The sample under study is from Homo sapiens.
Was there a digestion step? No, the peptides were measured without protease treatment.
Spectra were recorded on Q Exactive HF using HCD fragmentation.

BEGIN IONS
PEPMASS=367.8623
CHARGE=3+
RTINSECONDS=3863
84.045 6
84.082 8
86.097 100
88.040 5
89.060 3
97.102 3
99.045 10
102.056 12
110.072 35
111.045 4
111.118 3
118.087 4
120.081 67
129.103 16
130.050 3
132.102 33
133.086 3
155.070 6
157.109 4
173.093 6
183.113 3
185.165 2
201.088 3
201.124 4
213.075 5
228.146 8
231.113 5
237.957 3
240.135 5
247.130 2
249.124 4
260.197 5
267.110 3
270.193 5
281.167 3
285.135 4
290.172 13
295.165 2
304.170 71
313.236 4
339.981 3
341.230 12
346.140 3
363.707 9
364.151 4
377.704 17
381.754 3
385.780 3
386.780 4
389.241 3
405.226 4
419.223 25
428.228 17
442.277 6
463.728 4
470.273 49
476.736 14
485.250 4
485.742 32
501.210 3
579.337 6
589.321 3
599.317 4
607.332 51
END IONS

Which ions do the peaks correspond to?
{"84.045": "imm. E-H2O", "86.097": "imm. L/I", "88.040": "imm. D", "102.056": "imm. E", "110.072": "imm. H", "120.081": "imm. F", "132.102": "y1", "228.146": "b2", "231.113": "internal FT-H2O", "247.130": "y2", "249.124": "internal FT", "267.110": "internal EH", "285.135": "internal HF", "295.165": "b5-H2O 2+", "304.170": "b5 2+", "313.236": "a3", "341.230": "b3", "346.140": "internal FTD-H2O", "364.151": "internal FTD", "377.704": "b6 2+", "419.223": "b7-H2O 2+", "428.228": "b7 2+", "442.277": "a4", "470.273": "b4", "476.736": "b8-H2O 2+", "485.742": "b8 2+", "501.210": "internal HFTD", "579.337": "a5", "589.321": "b5-H2O", "607.332": "b5"}

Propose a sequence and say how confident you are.
1) RALEHFTDL	99%

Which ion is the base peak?
m/z 86.097 is imm. L/I: the immonium ion of leucine or isoleucine.